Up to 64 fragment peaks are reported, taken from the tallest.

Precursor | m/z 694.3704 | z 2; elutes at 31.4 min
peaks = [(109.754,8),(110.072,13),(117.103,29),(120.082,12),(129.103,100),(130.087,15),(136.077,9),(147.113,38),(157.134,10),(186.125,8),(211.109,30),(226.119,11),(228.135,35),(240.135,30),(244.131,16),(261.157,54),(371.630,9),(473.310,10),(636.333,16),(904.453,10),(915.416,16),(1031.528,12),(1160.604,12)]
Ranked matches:
  VQEKEWDVLNK, good, 90%
Modified residues: none
Elemental formula: C62H98N16O20
Theoretical neutral mass: 1386.7143 Da
Peak labels: y1 +K (147.113), y2 +N (261.157), y4 +VL (473.310), y9 (1160.604), b2 +VQ (228.135), b7 (915.416), y1-H2O (129.103), y1-NH3 (130.087), y2-NH3 (244.131), b2-NH3 (211.109)

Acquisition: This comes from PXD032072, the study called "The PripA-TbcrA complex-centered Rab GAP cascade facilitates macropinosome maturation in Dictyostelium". The origin of the sample is Dictyostelium discoideum. The digestion used trypsin. Data were collected with HCD fragmentation on Q Exactive.